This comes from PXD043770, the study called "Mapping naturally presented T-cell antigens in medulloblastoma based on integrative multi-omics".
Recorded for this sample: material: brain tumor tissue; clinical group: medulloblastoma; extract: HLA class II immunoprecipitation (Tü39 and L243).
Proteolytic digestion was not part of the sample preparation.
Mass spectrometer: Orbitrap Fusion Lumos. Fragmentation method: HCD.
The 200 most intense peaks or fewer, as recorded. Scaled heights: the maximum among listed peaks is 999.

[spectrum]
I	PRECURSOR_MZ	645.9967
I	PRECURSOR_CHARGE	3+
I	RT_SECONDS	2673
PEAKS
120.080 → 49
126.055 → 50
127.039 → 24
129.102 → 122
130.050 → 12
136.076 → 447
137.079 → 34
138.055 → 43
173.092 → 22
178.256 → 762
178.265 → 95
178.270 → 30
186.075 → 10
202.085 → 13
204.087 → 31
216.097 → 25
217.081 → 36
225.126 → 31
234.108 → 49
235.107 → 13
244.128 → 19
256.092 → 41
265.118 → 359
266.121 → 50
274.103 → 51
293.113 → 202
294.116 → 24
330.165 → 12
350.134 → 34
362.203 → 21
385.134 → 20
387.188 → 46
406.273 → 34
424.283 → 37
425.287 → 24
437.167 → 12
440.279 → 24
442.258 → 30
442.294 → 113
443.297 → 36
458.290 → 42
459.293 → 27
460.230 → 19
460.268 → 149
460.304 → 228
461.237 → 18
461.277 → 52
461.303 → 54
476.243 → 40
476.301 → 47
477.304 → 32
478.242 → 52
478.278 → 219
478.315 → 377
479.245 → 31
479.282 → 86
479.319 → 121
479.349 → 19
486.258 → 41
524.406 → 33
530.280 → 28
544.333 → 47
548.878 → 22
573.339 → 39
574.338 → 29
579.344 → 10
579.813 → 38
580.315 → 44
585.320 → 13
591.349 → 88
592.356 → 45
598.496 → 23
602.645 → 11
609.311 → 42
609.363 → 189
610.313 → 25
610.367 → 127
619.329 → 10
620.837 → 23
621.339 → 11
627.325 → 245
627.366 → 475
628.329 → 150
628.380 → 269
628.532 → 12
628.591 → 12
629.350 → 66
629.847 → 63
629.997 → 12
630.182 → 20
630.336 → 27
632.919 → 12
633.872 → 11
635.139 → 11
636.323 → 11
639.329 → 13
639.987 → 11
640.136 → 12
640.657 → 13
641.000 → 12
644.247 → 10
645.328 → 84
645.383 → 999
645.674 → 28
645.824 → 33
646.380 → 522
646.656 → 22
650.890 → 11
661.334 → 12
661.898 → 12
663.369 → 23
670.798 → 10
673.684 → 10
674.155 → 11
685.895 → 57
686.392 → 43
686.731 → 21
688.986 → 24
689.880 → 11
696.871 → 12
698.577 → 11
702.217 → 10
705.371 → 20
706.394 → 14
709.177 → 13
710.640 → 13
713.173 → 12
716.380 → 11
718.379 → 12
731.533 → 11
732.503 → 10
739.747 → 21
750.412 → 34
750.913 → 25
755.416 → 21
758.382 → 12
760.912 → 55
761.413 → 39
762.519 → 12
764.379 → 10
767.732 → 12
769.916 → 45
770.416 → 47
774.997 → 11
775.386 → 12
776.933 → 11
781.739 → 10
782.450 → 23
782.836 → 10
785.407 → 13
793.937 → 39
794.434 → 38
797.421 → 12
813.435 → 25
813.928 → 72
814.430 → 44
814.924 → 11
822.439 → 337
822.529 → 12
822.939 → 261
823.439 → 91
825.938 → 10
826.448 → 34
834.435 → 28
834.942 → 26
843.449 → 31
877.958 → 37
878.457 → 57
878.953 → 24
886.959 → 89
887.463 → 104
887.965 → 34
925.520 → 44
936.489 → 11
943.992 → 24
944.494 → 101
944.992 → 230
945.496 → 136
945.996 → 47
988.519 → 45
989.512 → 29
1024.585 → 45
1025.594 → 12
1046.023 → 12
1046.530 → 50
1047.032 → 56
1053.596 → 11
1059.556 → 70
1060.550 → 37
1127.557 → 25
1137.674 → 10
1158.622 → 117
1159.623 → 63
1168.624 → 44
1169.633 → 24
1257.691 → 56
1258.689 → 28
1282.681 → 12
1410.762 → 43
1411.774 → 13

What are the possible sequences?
{"YEGSEIVVAGRIADNKQS": "very high"}

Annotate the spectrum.
136.08 [Y immonium], 137.08 [Y immonium+i], 173.09 [y3-NH3(2+)], 216.10 [y2-H2O], 217.08 [y2-NH3], 234.11 [y2], 256.09 [int EGS-H2O], 265.12 [a2], 266.12 [a2+i], 274.10 [int EGS], 293.11 [b2], 294.12 [b2+i], 330.17 [int SEI], 350.13 [b3], 362.20 [y3], 387.19 [int GSEI], 437.17 [b4], 476.24 [y4], 530.28 [y10(2+)], 579.81 [y11(2+)], 580.32 [y11(2+)+i], 620.84 [y12-NH3(2+)], 621.34 [y12-NH3(2+)+i], 629.35 [y12(2+)], 629.85 [y12(2+)+i], 639.99 [p-H2O(3+)], 685.90 [y13(2+)], 686.39 [y13(2+)+i], 750.41 [y14(2+)], 750.91 [y14(2+)+i], 775.39 [y7], 785.41 [y15-NH3(2+)], 793.94 [y15(2+)], 794.43 [y15(2+)+i], 813.44 [y16-H2O(2+)], 813.93 [y16-NH3(2+)], 814.43 [y16-NH3(2+)+i], 822.44 [y16(2+)], 822.94 [y16(2+)+i], 823.44 [y16(2+)+2i], 877.96 [y17-H2O(2+)], 878.46 [y17-NH3(2+)], 878.95 [y17-NH3(2+)+i], 886.96 [y17(2+)], 887.46 [y17(2+)+i], 887.97 [y17(2+)+2i], 988.52 [y9], 1059.56 [y10], 1060.55 [y10+i], 1158.62 [y11], 1159.62 [y11+i], 1257.69 [y12], 1258.69 [y12+i]

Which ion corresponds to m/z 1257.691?
The signal at m/z 1257.691 corresponds to y12, namely the last 12 residues (VVAGRIADNKQS), charge 1+.

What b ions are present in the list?
b2, b3 and b4.